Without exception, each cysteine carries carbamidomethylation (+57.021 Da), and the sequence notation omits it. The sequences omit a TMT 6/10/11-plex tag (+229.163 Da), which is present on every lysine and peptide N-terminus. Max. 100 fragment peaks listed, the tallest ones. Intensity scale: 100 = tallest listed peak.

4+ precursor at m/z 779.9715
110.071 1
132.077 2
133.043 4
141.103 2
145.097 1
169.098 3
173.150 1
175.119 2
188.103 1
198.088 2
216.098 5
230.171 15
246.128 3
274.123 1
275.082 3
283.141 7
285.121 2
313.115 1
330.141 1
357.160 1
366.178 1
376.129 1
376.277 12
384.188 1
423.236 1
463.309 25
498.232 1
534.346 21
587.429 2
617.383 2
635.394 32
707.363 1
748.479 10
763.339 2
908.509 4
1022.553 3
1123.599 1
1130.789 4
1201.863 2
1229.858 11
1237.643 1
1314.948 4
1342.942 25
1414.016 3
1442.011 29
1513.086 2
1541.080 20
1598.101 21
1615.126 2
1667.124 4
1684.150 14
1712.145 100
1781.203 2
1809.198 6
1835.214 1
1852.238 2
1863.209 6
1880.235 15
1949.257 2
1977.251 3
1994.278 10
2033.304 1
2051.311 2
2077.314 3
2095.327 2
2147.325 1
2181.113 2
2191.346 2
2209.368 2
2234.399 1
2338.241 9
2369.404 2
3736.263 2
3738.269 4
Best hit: KSVKVIVVGNPANTNCLTASK
Estimated confidence: 99%
Chemical formula: C126[13C]16H246N32[15N]4O38S; Monoisotopic mass: 3115.8563 Da; Share of listed intensity explained: 90%; Bonds covered: 18 of 20; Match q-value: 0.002; Source protein: Malate dehydrogenase, cytoplasmic (MDH1, P40925); Measured neutral mass: 3115.857 Da; Order not fixed by the main ion series: S2-K4
Peak assignments: [(1712.145, "b10+"), (635.394, "y4+"), (1442.011, "b7+"), (463.309, "y2+"), (1342.942, "b6+"), (1598.101, "b9+"), (534.346, "y3+"), (1541.080, "b8+"), (1880.235, "b12+"), (230.171, "cleaved tag"), (1684.150, "a10+"), (376.277, "y1+"), (1229.858, "b5+"), (1994.278, "b13+"), (748.479, "y5+"), (283.141, "NPA internal"), (1809.198, "b11+"), (1863.209, "b12-NH3+"), (216.098, "NT internal"), (908.509, "y6+"), (1130.789, "b4+"), (133.043, "immonium C(cam)"), (1314.948, "a6+"), (169.098, "PA internal"), (1414.016, "a7+"), (1977.251, "b13-NH3+"), (246.128, "CL-CO internal"), (275.082, "NC internal"), (2077.314, "b14-H2O+"), (1022.553, "y7+"), (141.103, "PA-CO internal"), (1201.863, "a5+"), (1852.238, "a12+"), (2191.346, "b15-H2O+"), (2209.368, "b15+"), (2095.327, "b14+"), (1781.203, "a11+"), (587.429, "b1+"), (1513.086, "a8+"), (198.088, "NT-H2O internal"), (2369.404, "b16+"), (617.383, "y4-H2O+"), (1237.643, "y9+"), (376.129, "TNC internal"), (274.123, "CL internal"), (498.232, "PANTN internal"), (330.141, "NTN internal"), (384.188, "PANT internal"), (188.103, "NT-CO internal"), (1123.599, "y8+")]

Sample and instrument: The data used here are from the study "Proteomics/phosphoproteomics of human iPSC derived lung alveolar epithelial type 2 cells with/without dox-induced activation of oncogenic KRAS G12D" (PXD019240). The sample derives from Homo sapiens. The sample: strain: iPSC line with NKX2-1 GFP and SFTPC tdTomato reporters; material: iPSC-derived alveolar epithelial type 2 cells; genotype: doxycycline-inducible KRAS G12D in AAVS1; extract: whole proteome; tmt mix: doxycycline vs vehicle. Enzyme: trypsin. Instrument | Q Exactive HF-X. Peaks come from MaxQuant's processed lists, in which most multiply charged fragments are given as 1+.